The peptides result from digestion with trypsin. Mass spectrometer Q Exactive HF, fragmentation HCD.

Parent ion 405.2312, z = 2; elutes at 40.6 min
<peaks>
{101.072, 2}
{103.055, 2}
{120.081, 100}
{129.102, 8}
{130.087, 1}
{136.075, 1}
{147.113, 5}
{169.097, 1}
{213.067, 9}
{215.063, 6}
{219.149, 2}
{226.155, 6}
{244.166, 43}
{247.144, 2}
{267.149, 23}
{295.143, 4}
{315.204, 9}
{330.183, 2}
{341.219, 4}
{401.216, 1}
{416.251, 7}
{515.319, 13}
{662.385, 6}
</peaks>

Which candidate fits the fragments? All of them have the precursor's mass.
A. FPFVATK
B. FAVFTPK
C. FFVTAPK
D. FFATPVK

Best fit: C

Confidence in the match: very high, 99%
Identified fragments: {"147.113": "y1 +K", "244.166": "y2 +P", "315.204": "y3 +A", "416.251": "y4 +T", "515.319": "y5 +V", "662.385": "y6 +F", "295.143": "b2 +FF", "129.102": "y1-H2O", "130.087": "y1-NH3", "226.155": "y2-H2O", "267.149": "a2", "169.097": "int AP", "219.149": "int FV-CO", "247.144": "int FV", "120.081": "immonium F"}